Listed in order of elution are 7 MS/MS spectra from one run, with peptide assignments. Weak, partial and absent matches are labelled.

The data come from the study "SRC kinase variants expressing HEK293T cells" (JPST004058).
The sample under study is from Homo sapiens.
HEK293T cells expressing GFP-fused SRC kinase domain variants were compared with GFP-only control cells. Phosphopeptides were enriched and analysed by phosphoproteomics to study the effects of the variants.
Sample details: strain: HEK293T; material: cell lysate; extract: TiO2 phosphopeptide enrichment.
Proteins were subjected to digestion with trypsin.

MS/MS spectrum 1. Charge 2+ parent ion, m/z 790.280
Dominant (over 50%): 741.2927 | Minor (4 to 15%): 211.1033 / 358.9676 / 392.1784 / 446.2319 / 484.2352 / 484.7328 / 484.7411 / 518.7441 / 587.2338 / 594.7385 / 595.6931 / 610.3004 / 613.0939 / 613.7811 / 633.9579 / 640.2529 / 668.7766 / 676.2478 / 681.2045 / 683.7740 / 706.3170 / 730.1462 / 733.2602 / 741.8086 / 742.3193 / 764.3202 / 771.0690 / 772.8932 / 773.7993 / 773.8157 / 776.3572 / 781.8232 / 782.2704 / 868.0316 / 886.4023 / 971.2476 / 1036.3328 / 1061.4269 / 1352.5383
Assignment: DSY[Phospho]S[Phospho]SRDYPSSR
Conf.: possible, 60%
Next best: DS[Phospho]YS[Phospho]SRDYPSSR [unlikely, 20%]; DSY[Phospho]SS[Phospho]RDYPSSR [unlikely, 10%]
Localization is not certain.
Measured neutral mass: 1578.545 Da
Fragment ions for the first candidate: 446.23 [y4], 484.24 [y8(2+)], 613.09 [b4], 971.25 [b7], 706.32 [y6-H2O], 518.74 [y9-H3PO4(2+)], 640.25 [y10-H3PO4(2+)], 683.77 [y11-H3PO4(2+)], 1036.33 [b8-H3PO4], 741.29 [precursor-H3PO4(2+)], 484.73 [y8(2+)+i]

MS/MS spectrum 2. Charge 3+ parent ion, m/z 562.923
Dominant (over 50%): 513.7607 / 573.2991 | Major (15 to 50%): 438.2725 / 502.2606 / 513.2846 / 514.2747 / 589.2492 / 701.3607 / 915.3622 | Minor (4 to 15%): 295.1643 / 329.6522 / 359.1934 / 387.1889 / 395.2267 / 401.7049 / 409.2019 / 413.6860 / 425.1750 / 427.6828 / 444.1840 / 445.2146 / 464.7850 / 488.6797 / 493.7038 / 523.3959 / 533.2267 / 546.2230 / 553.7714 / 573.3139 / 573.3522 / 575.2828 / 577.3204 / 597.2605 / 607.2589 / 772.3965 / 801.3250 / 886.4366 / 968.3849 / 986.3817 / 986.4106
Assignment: KTES[Phospho]FQNAQAGSNPK
Conf.: probable, 95%
Formula: C67H108N21O28P; Intensity explained: 43%; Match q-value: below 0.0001; Measured neutral mass: 1685.747 Da
Fragment ions: 502.26 [y5], 573.30 [y6], 701.36 [y7], 772.40 [y8], 886.44 [y9], 359.19 [b3], 801.33 [b6], 915.36 [b7], 986.41 [b8], 493.70 [b8(2+)], 575.28 [b5-H3PO4], 409.20 [b7-H3PO4(2+)], 968.38 [b8-H2O]

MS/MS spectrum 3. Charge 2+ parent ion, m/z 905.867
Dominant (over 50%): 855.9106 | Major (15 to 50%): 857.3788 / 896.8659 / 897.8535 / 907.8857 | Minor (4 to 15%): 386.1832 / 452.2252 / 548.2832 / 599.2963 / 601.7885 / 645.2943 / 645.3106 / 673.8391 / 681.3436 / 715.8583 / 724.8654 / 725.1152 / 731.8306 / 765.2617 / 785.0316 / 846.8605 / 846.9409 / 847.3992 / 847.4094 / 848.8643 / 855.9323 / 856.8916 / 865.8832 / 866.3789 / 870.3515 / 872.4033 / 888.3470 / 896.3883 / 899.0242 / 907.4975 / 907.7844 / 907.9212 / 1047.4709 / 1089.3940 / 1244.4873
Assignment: YY[Phospho]DSRPGGYGYGYGR
Conf.: possible, 55%
Next best: Y[Phospho]YDSRPGGYGYGYGR [unlikely, 25%]; YYDS[Phospho]RPGGYGYGYGR [unlikely, 5%]
Localization is not certain.
Measured neutral mass: 1809.719 Da
Fragment ions for the first candidate: 452.23 [y4], 601.79 [y11(2+)], 645.31 [y12(2+)], 765.26 [b5], 856.89 [precursor-H3PO4(2+)], 896.87 [precursor-H2O(2+)]

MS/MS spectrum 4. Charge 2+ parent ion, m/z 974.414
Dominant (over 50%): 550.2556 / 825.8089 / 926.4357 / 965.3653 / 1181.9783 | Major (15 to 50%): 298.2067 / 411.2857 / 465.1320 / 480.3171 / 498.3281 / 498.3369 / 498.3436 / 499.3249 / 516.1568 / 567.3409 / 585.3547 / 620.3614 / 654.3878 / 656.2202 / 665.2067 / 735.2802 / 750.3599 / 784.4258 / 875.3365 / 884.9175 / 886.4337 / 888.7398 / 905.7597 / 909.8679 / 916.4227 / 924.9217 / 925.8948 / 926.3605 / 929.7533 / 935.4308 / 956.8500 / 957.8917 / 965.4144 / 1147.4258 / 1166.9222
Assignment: VVVISSSEDS[Phospho]DAENSSSR
Conf.: possible, 45%
Next best: VVVISSS[Phospho]EDSDAENSSSR [unlikely, 20%]; VVVISS[Phospho]SEDSDAENSSSR [unlikely, 10%]; VVVIS[Phospho]SSEDSDAENSSSR [unlikely, 5%]
Localization is not certain.
Measured neutral mass: 1946.813 Da
Fragment ions for the first candidate: 550.26 [y5], 825.81 [y15(2+)], 875.34 [y16(2+)], 298.21 [b3], 498.33 [b5], 585.35 [b6], 480.32 [b5-H2O], 567.34 [b6-H2O], 654.39 [b7-H2O], 965.41 [precursor-H2O(2+)]

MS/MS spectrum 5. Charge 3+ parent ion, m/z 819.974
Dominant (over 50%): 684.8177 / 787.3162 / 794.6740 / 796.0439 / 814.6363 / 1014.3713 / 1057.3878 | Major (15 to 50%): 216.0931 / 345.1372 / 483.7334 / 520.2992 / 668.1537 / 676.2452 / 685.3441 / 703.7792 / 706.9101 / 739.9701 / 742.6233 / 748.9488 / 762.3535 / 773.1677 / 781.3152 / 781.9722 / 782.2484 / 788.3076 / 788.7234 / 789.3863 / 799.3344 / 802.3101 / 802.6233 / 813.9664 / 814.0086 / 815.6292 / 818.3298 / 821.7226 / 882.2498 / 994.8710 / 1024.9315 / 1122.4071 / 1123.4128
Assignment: SQESGY[Phospho]Y[Phospho]DRMDYEDDRLR
Conf.: possible, 55%
Measured neutral mass: 2456.900 Da
Fragment ions: 483.73 [y7(2+)], 684.82 [y10(2+)], 1057.39 [y15(2+)], 345.14 [b3], 787.32 [precursor-H3PO4(3+)], 813.97 [precursor-H2O(3+)]

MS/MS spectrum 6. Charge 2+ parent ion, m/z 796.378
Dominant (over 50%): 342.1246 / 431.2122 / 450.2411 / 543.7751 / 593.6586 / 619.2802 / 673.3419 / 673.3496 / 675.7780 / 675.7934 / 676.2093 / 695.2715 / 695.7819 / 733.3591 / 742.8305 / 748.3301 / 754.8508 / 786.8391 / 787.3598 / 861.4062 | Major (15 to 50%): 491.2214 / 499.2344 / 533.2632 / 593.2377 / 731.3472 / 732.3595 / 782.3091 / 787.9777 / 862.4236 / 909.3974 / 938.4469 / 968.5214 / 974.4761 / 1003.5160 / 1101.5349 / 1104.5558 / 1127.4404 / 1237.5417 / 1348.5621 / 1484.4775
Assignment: [Gln->pyro-Glu]-QHLEQEIY[Phospho]VNKK
Conf.: probable, 90%
Formula: C68H107N18O24P; Intensity explained: 23%; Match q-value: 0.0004; Measured neutral mass: 1590.741 Da
Fragment ions: 731.35 [y5], 1101.53 [y8], 491.22 [b4], 619.28 [b5], 748.33 [b6], 861.41 [b7], 431.21 [b7(2+)], 732.36 [y11-NH3(2+)], 787.36 [precursor-H2O(2+)]

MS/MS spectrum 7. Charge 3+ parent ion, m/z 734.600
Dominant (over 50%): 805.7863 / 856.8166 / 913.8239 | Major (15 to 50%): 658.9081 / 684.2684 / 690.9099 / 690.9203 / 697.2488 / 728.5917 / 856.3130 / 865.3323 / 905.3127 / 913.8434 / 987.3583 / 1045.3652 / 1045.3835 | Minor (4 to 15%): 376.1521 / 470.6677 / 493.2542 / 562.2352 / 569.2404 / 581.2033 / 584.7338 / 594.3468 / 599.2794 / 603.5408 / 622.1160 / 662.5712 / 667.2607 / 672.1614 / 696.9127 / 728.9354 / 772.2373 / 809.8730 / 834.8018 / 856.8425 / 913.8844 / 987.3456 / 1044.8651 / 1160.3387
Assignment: [Acetyl]-ADFDTY[Phospho]DDRAY[Phospho]SSFGGGR
Conf.: probable, 90%
Formula: C88H122N24O39P2; Intensity explained: 62%; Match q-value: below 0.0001; Measured neutral mass: 2200.778 Da
Fragment ions: 493.25 [y5], 569.24 [y10(2+)], 684.27 [y12(2+)], 805.79 [y13(2+)], 856.31 [y14(2+)], 913.82 [y15(2+)], 987.36 [y16(2+)], 1044.87 [y17(2+)], 696.91 [y17(3+)], 376.15 [b3], 905.31 [y15-NH3(2+)], 728.59 [precursor-H2O(3+)], 728.94 [precursor-NH3(3+)], 697.25 [y17(3+)+i], 856.82 [y14(2+)+i], 1045.37 [y17(2+)+i]